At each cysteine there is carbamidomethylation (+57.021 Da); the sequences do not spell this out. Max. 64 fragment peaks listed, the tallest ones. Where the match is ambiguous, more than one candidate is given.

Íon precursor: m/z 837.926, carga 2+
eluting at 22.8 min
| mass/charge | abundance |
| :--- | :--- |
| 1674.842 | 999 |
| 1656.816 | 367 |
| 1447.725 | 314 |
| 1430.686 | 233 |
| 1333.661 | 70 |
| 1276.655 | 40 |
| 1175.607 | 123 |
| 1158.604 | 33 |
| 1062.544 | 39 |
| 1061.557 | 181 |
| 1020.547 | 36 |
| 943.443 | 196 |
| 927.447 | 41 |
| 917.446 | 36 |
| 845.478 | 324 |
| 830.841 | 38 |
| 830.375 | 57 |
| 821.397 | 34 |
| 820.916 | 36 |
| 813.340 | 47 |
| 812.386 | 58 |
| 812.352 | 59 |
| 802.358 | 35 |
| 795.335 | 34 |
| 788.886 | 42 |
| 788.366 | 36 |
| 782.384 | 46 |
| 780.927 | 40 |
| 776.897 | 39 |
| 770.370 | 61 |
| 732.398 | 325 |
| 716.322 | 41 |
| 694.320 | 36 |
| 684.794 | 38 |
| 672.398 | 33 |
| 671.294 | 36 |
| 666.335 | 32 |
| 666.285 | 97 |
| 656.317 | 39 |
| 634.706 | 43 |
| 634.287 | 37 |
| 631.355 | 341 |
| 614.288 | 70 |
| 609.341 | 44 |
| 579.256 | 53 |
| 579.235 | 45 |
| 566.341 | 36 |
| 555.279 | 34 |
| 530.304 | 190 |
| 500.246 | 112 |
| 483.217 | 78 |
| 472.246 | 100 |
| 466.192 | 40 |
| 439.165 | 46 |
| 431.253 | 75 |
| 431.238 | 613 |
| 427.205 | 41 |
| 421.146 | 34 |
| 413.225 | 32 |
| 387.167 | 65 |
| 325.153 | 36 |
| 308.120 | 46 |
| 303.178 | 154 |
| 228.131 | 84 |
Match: NLNGTNSELTTVQQR - firm
Chemical formula: C67H115N23O27
Calculated monoisotopic mass: 1673.8333 Da
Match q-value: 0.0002
Organism: Caulobacter vibrioides
Observed mass: 1673.837 Da
Specificity: one end was not made by the enzyme
Fragment assignments: y2 (303.178) | y3 (431.238) | y4 (530.304) | y5 (631.355) | y6 (732.398) | y7 (845.478) | y9 (1061.557) | y10 (1175.607) | y11 (1276.655) | y12 (1333.661) | y13 (1447.725) | b2 (228.131) | b5 (500.246) | b6 (614.288) | b8 (830.375) | b9 (943.443) | y3-18 (413.225) | y13-17 (1430.686) | b3-17 (325.153) | b5-17 (483.217) | b8-18 (812.352) | b8-17 (813.340) | parent (1674.842)

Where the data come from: Organism: Caulobacter vibrioides NA1000. Conditions of this sample: strain: NA1000; medium: PYE. The protease here was trypsin. Recorded on timsTOF Pro.